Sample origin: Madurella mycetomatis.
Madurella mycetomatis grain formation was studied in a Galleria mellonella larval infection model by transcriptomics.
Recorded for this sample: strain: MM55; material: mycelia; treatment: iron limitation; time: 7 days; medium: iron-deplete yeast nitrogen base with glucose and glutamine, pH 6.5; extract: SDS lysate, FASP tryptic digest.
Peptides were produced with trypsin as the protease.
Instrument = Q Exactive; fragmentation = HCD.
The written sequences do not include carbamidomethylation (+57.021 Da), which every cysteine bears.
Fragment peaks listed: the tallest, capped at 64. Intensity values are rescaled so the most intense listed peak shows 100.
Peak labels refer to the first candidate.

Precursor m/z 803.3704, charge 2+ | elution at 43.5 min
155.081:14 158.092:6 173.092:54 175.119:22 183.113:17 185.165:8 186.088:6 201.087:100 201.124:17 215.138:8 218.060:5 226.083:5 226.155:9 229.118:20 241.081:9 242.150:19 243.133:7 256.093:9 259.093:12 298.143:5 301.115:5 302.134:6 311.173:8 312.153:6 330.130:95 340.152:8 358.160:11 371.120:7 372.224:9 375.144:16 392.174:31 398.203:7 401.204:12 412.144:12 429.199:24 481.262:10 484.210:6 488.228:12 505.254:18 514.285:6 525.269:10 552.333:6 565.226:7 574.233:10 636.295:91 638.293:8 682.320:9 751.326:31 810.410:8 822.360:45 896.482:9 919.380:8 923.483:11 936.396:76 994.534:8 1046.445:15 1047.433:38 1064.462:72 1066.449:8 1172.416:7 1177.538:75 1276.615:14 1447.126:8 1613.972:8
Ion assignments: y1 +R (175.119) | y3 +GC (392.174) | y4 +L (505.254) | y5 +M (636.295) | y6 +D (751.326) | y7 +A (822.360) | y8 +N (936.396) | y9 +Q (1064.462) | y10 +L (1177.538) | y11 +V (1276.615) | b2 +AE (201.087) | b3 +E (330.130) | b4 +V (429.199) | y1-NH3 (158.092) | y3-NH3 (375.144) | y4-NH3 (488.228) | y8-NH3 (919.380) | y9-H2O (1046.445) | y9-NH3 (1047.433) | a2 (173.092) | a3 (302.134) | a4 (401.204) | internal-NA (186.088) | internal-EV-CO (201.124) | internal-GC (218.060) | internal-EV (229.118) | internal-EE-H2O (241.081) | internal-LQ (242.150) | internal-EE (259.093) | internal-NAD (301.115) | internal-EEV-H2O (340.152) | internal-EEV (358.160)
Rank 1: AEEVLQNADMLGCR, probability 99%
PTMs: only the fixed ones
Precursor mass error: -1.5 ppm
Explained intensity: 78%
Backbone bonds with an ion: 11 of 13
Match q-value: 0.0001
Protein match: Fimbrin (MMYC01_207740, A0A175VW66)
Species: Madurella mycetomatis
Neutral mass: 1604.726 Da